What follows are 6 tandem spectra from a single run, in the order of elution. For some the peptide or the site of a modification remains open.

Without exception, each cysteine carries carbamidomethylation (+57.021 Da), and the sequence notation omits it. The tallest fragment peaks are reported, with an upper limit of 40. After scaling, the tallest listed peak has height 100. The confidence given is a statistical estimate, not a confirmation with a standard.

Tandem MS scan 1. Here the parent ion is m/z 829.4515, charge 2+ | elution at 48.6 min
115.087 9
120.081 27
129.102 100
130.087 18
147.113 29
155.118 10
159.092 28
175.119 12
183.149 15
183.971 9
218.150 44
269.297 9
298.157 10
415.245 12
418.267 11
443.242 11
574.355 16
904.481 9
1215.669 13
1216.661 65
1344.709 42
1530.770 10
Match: KWGAPTITNDGVSIAK [90%]
Backbone bonds with an ion: 6 of 15 | Measured neutral mass: 1656.888 Da
Marked peaks: 147.113 -> y1; 218.150 -> y2; 418.267 -> y4; 574.355 -> y6; 904.481 -> y9; 1215.669 -> y12; 443.242 -> b4; 129.102 -> y1-H2O; 130.087 -> y1-NH3; 298.157 -> b2-NH3; 415.245 -> a4; 159.092 -> W immonium

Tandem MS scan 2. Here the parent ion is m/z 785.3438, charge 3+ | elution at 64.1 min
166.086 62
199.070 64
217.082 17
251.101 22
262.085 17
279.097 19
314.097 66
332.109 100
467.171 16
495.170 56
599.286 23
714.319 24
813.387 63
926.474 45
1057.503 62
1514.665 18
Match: DTDYVVM(+15.99)NDEVMIVDEHTGR [90%]
Backbone bonds with an ion: 9 of 19 | Measured neutral mass: 2353.010 Da
Marked peaks: 599.286 -> y5; 714.319 -> y6; 813.387 -> y7; 926.474 -> y8; 1057.503 -> y9; 1514.665 -> y13; 217.082 -> b2; 332.109 -> b3; 495.170 -> b4; 199.070 -> b2-H2O; 314.097 -> b3-H2O; 251.101 -> int. DY-CO; 262.085 -> int. M(+15.99)N; 279.097 -> int. DY

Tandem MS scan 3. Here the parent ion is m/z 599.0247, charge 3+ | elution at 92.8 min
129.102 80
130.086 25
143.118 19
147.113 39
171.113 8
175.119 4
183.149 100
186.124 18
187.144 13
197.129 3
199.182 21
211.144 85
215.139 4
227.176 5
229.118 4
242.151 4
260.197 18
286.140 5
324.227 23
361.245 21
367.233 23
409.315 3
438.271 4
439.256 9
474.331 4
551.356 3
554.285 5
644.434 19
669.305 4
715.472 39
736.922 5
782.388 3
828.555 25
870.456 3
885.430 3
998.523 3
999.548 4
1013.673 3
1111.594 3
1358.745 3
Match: LPLIDDDGKLAGLITIK [80%]; LPLVDDEGKLAGLITIK [20%]
More than one peptide fits the precursor and some of the fragments.
Measured neutral mass: 1794.052 Da
Marked peaks under the best match: 147.113 -> y1; 260.197 -> y2; 361.245 -> y3; 474.331 -> y4; 644.434 -> y6; 715.472 -> y7; 828.555 -> y8; 1013.673 -> y10; 1358.745 -> y13; 211.144 -> b2; 324.227 -> b3; 782.388 -> b7; 129.102 -> y1-H2O; 130.086 -> y1-NH3; 183.149 -> a2; 143.118 -> int. GL-CO; 171.113 -> int. GL; 186.124 -> int. GK; 187.144 -> int. IT-CO; 197.129 -> int. IT-H2O; 199.182 -> int. LI-CO; 215.139 -> int. IT; 227.176 -> int. LI; 229.118 -> int. ID; 242.151 -> int. LAG; 439.256 -> int. PLID; 554.285 -> int. PLIDD; 669.305 -> int. PLIDDD

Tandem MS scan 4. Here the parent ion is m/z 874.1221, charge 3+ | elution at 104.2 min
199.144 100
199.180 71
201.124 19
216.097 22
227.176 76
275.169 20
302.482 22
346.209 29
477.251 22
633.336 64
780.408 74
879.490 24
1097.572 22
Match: VVFTTSAGVHGGPLAEFAVFGVMAGAK [90%]
Backbone bonds with an ion: 8 of 26 | Measured neutral mass: 2619.344 Da
Marked peaks: 275.169 -> y3; 477.251 -> y5; 633.336 -> y7; 780.408 -> y8; 879.490 -> y9; 1097.572 -> y11; 199.144 -> b2; 346.209 -> b3; 201.124 -> y2-NH3; 216.097 -> int. SAG

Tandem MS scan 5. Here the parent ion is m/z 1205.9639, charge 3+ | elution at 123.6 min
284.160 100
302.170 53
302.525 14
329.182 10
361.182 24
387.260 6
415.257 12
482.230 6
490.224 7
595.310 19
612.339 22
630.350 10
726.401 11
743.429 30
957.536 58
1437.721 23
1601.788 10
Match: STLITNIAELTTNVATADDRTGTLADAAVLIEGER [60%]
Measured neutral mass: 3614.870 Da
Marked peaks: 361.182 -> y3; 490.224 -> y4; 957.536 -> y9; 302.170 -> b3; 415.257 -> b4; 630.350 -> b6; 743.429 -> b7; 284.160 -> b3-H2O; 612.339 -> b6-H2O; 726.401 -> b7-NH3; 387.260 -> a4; 329.182 -> int. ITN

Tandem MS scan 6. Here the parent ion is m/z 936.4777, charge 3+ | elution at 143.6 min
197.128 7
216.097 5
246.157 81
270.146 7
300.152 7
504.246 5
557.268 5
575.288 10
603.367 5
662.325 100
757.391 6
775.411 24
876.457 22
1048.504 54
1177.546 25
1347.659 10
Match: ALMTSALSDLVSLSAGLEGDTLPFGDAR [90%]
Backbone bonds with an ion: 9 of 27 | Measured neutral mass: 2806.411 Da
Marked peaks: 246.157 -> y2; 662.325 -> y6; 876.457 -> y8; 1048.504 -> y10; 1177.546 -> y11; 1347.659 -> y13; 504.246 -> b5; 575.288 -> b6; 775.411 -> b8; 557.268 -> b6-H2O; 757.391 -> b8-H2O; 216.097 -> int. SAG

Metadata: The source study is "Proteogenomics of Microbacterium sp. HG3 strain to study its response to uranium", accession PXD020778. Material from Microbacterium sp. was analysed. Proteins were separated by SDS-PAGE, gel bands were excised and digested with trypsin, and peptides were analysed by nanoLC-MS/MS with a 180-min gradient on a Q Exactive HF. Sample details: strain: HG3. Proteins were cut into peptides with trypsin. Instrument: Q Exactive HF.